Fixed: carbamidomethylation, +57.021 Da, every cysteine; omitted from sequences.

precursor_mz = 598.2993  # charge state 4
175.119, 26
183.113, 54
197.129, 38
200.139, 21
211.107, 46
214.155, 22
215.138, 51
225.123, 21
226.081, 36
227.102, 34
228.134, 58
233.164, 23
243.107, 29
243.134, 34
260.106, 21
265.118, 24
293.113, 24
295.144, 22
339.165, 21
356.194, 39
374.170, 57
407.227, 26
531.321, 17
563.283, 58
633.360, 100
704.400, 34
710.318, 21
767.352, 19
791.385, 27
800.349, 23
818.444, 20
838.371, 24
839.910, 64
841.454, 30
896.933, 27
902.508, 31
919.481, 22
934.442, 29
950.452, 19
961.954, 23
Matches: {"LNQLENPPQRDEDHAPEFIK": "highly likely"}
Calculated mass: 2389.1662 Da | Intensity explained: 40% | Source protein: Actin-associated protein FAM107A (Fam107a, Q78TU8) | Neutral mass: 2389.168 Da | Residues the ladder does not order: L1-N2, L4-E5, P8-D13, P16-K20
Interpreted peaks:
* 200.139 = a2
* 211.107 = b2-NH3
* 228.134 = b2
* 339.165 = b3-NH3
* 356.194 = b3
* 374.170 = internal PEF
* 633.360 = y5
* 704.400 = y6
* 791.385 = y13++
* 839.910 = y14++
* 841.454 = y7
* 896.933 = y15++

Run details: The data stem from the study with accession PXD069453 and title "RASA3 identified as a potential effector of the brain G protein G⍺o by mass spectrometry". This sample is of Mus musculus origin. Conditions of this sample: material: whole brain lysate immunoprecipitate; treatment: control IgG IP; extract: gel plug in-gel tryptic digest. Cleavage enzyme: trypsin. Acquisition: HCD on Q Exactive Plus.